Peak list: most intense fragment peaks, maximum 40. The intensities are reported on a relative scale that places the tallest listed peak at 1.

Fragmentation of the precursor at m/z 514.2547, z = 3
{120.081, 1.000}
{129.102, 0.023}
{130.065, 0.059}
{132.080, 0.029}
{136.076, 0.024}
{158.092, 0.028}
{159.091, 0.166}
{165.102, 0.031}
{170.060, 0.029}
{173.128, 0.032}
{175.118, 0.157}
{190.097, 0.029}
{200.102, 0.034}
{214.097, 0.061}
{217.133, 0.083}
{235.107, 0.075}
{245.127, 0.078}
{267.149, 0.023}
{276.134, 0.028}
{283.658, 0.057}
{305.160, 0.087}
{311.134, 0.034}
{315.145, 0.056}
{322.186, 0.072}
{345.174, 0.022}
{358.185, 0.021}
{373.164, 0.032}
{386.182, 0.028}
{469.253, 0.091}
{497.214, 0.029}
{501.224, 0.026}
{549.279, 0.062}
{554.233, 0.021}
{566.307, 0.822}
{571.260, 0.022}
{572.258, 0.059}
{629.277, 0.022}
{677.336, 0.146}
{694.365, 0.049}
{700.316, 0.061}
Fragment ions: Imm-F at 120.081; y1-NH3 at 158.092; Imm-W at 159.091; y1 at 175.118; int(QA) at 200.102; int(PF-CO) at 217.133; int(PF) at 245.127; int(FQ) at 276.134; y4++ at 283.658; y2-NH3 at 305.160; int(WQ) at 315.145; y2 at 322.186; a2 at 345.174; b2 at 373.164; int(WQA) at 386.182; y3 at 469.253; b3 at 501.224; y4-NH3 at 549.279; y4 at 566.307; b4 at 572.258; b5 at 629.277; y5-NH3 at 677.336; y5 at 694.365; b6 at 700.316
Best hit: WWQAGAFQPFFR, firm
PTMs: none
Formula: C78H97N19O15
Mass error: +0.7 ppm
Explained intensity: 86%
Backbone bonds with an ion: 10 of 11
Protein match: Glucosidase II subunit alpha (MEDL_10364, A0A8S3QER1)
Neutral mass: 1539.742 Da
Residues whose order the peaks leave open: none

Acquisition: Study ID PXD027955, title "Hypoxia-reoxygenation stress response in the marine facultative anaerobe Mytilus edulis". The sample derives from Mytilus edulis. Sample conditions: material: digestive gland mitochondria; extract: phosphoprotein enrichment; treatment: hypoxia-reoxygenation (10 min anoxia, 15 min reoxygenation). The digestion used trypsin. Recorded on Q Exactive.